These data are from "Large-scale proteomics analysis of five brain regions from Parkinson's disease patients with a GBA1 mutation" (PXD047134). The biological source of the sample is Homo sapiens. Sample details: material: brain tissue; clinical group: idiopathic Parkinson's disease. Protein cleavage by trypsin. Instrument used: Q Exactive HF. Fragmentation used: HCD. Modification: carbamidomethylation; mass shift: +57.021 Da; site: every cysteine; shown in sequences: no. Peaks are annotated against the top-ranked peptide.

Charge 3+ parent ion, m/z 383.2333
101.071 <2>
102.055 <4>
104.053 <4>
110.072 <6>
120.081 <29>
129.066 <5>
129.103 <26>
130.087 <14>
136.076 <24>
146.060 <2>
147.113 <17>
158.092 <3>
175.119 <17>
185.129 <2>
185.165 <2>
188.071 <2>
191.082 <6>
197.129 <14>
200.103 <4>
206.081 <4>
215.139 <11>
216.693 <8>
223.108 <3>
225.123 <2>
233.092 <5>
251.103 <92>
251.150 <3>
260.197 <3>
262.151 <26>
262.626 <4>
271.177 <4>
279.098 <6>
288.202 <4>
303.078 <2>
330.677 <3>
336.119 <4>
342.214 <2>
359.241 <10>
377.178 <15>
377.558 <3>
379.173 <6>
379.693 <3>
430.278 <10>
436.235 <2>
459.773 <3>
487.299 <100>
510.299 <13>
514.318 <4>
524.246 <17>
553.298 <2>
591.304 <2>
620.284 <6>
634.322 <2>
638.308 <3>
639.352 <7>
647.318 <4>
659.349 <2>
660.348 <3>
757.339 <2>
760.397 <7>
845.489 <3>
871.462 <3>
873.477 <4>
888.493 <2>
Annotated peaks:
- Imm-E, 102.055
- y1-H2O, 129.103
- y1-NH3, 130.087
- Imm-Y, 136.076
- y1, 147.113
- y2, 260.197
- parent-NH3(3+), 377.558
- b6-NH3(2+), 379.693
- b7-NH3(2+), 436.235
- y7(2+), 459.773
- y8(2+), 510.299
- b7-NH3, 871.462
- b7, 888.493
Proposed sequence: KTYRPELIK - fairly high, 90%
Modified residues: none; Calculated mass: 1146.6761 Da; Intensity explained: 19%; Neutral mass: 1146.678 Da; Order not shown by the fragments: Y3-L7